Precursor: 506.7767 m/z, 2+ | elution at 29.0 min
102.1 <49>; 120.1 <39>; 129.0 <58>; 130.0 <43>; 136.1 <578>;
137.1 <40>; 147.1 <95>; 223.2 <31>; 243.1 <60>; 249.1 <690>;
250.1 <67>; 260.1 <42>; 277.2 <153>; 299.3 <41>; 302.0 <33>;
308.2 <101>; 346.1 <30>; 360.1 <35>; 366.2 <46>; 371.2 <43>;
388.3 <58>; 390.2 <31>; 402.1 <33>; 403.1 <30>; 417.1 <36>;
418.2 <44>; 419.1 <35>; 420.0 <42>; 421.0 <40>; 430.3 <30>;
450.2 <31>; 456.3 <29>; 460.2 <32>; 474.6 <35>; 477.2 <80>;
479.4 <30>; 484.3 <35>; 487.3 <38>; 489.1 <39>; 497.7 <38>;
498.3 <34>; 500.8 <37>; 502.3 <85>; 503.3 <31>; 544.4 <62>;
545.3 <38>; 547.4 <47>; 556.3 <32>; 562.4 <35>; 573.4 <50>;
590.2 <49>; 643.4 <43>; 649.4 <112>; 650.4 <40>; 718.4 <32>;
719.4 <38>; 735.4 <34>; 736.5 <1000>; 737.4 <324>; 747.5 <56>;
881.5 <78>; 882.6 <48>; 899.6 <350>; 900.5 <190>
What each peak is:
mz,ion
147.1,y1 +K
388.3,y3 +QL
502.3,y4 +N
649.4,y5 +F
736.5,y6 +S
899.6,y7 +Y
277.2,b2 +IY
371.2,y3-NH3
484.3,y4-H2O
718.4,y6-H2O
719.4,y6-NH3
881.5,y7-H2O
735.4,b6-H2O
249.1,a2
120.1,imm F
136.1,imm Y
503.3,y4 isotope
650.4,y5 isotope
737.4,y6 isotope
882.6,y7-H2O isotope
900.5,y7 isotope
Plausible peptides:
* IYSFNQLK, probability 0.99
PTMs: none | Calculated mass: 1011.5389 Da | Explained intensity: 69% | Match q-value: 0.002 | From protein: PpiC-type peptidyl-prolyl cis-trans isomerase (Ccel_0751, B8I7X2) | Protein positions: 300-307 | Stretches of unproven order: Q6-L7

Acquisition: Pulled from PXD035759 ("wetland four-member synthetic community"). Sample details: organism: Ruminiclostridium cellulolyticum + Desulfovibrio vulgaris + Methanospirillum hungatei + Methanosaeta concilii; strain: H10 + Hildenborough + JF-1 + GP6; material: cells (quad-culture cell pellet); medium: modified VM medium with 10 g/L cellulose. The proteins underwent trypsin digestion. Fragment spectra were generated by HCD and measured on LTQ Orbitrap Elite. Expect fragment mass errors of up to 0.5 m/z.